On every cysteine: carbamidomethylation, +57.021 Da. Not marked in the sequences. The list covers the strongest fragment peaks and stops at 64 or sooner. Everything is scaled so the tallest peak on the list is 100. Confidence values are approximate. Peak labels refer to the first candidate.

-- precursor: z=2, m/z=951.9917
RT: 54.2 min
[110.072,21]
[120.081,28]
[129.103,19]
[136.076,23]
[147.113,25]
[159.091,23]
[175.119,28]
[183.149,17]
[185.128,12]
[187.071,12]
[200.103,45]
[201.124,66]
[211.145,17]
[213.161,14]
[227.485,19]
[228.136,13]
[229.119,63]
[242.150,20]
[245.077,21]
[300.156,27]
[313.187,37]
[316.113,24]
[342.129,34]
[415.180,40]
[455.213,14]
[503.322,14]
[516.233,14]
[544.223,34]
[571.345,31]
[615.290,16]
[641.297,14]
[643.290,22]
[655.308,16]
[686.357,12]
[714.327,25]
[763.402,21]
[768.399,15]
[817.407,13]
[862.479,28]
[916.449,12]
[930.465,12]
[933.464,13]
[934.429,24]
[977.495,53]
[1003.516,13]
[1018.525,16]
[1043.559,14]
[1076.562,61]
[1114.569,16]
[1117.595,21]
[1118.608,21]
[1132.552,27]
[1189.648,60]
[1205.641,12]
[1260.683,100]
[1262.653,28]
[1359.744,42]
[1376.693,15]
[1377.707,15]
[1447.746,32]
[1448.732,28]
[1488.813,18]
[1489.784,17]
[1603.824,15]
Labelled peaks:
ion	m/z
y11+	1260.683
a2+	201.124
b2+	229.119
y9+	1076.562
y10+	1189.648
y8+	977.495
y12+	1359.744
b4+	415.180
b5+	544.223
y7+	862.479
b3+	300.156
y1+	147.113
b7+	714.327
int ADE	316.113
b6+	643.290
y6+	763.402
int DE	245.077
y1-H2O+	129.103
y13+	1488.813
y14+	1603.824
y4+	503.322
int LV	213.161
int AD	187.071
int LA	185.128
Proposed peptide: DLADEVALVDVMEDKLK - 99%
Mods: none | Calculated monoisotopic mass: 1901.9656 Da | Precursor mass error: +1.7 ppm | Cleavages seen: 12 of 16 | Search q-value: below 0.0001 | Order not shown by the fragments: D1-L2, M12-E13, D14-L16

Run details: Sample organism: Bos taurus. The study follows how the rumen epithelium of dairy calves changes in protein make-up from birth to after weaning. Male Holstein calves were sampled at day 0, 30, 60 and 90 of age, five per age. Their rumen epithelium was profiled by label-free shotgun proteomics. The sample: strain: Holstein; material: rumen epithelium. Peptides were produced with trypsin as the protease. MS2 spectra: HCD, acquired on Q Exactive HF.